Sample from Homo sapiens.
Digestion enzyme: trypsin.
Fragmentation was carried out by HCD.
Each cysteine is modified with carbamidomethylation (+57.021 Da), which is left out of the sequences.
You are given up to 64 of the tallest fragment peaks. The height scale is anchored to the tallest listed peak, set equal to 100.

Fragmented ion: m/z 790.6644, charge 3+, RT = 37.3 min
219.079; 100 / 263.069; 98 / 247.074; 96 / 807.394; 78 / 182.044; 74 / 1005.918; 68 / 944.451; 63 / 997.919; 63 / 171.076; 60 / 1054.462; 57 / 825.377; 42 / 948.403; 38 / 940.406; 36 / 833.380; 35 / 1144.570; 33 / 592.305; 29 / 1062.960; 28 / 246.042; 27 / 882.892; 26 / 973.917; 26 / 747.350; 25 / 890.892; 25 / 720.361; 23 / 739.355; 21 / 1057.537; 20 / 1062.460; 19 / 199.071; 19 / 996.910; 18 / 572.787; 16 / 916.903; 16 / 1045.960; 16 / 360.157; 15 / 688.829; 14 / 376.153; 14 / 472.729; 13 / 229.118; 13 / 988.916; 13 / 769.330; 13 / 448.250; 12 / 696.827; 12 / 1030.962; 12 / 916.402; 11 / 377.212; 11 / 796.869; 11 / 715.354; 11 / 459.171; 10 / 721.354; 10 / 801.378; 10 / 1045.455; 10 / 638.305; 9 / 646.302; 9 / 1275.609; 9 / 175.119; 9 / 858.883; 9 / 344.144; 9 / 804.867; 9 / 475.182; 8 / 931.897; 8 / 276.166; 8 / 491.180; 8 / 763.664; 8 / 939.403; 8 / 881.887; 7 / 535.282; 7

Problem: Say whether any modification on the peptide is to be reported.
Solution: Yes, modified as follows: oxidation on M2.

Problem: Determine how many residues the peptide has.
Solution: A total of 22 residues.

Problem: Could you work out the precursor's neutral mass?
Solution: 2368.971 Da = 3 × (m/z − 1.00728).

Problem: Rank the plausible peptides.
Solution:
  DM[Oxidation]LDDDGDTTMSLHSQGSATTR: confident

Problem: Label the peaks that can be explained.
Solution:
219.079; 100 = MS internal / 263.069; 98 = b2 / 247.074; 96 = unassigned / 807.394; 78 = y8 / 182.044; 74 = unassigned / 1005.918; 68 = unassigned / 944.451; 63 = y9 / 997.919; 63 = y19^2 / 171.076; 60 = unassigned / 1054.462; 57 = y20^2 / 825.377; 42 = y16^2 / 948.403; 38 = unassigned / 940.406; 36 = y18^2 / 833.380; 35 = unassigned / 1144.570; 33 = y11 / 592.305; 29 = y6 / 1062.960; 28 = unassigned / 246.042; 27 = unassigned / 882.892; 26 = y17^2 / 973.917; 26 = unassigned / 747.350; 25 = unassigned / 890.892; 25 = unassigned / 720.361; 23 = y7 / 739.355; 21 = y14^2 / 1057.537; 20 = y10 / 1062.460; 19 = unassigned / 199.071; 19 = b2-CH4SO / 996.910; 18 = unassigned / 572.787; 16 = y11^2 / 916.903; 16 = unassigned / 1045.960; 16 = y20-H2O^2 M+1 / 360.157; 15 = unassigned / 688.829; 14 = y13^2 / 376.153; 14 = b3 / 472.729; 13 = y9^2 / 229.118; 13 = LD internal / 988.916; 13 = y19-H2O^2 / 769.330; 13 = parent-CH4SO^3 / 448.250; 12 = y4 / 696.827; 12 = unassigned / 1030.962; 12 = unassigned / 916.402; 11 = unassigned / 377.212; 11 = y3 / 796.869; 11 = y15^2 / 715.354; 11 = unassigned / 459.171; 10 = LDDD internal / 721.354; 10 = unassigned / 801.378; 10 = unassigned / 1045.455; 10 = y20-H2O^2 / 638.305; 9 = y12^2 / 646.302; 9 = unassigned / 1275.609; 9 = y12 / 175.119; 9 = y1 / 858.883; 9 = unassigned / 344.144; 9 = LDD internal / 804.867; 9 = unassigned / 475.182; 8 = unassigned / 931.897; 8 = y18-NH3^2 / 276.166; 8 = y2 / 491.180; 8 = b4 / 763.664; 8 = unassigned / 939.403; 8 = unassigned / 881.887; 7 = unassigned / 535.282; 7 = y5

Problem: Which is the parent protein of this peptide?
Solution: C-type lectin domain family 1 member A (CLEC1A, Q8NC01), residues 10 to 31.

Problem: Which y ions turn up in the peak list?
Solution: y1, y2, y3, y4, y5, y6, y7, y8, y9, y10, y11, y12, y13, y14, y15, y16, y17, y18, y19 and y20.

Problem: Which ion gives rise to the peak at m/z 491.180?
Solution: m/z 491.180 is assigned as b4, that is, the first 4 residues (DMLD), charge 1+.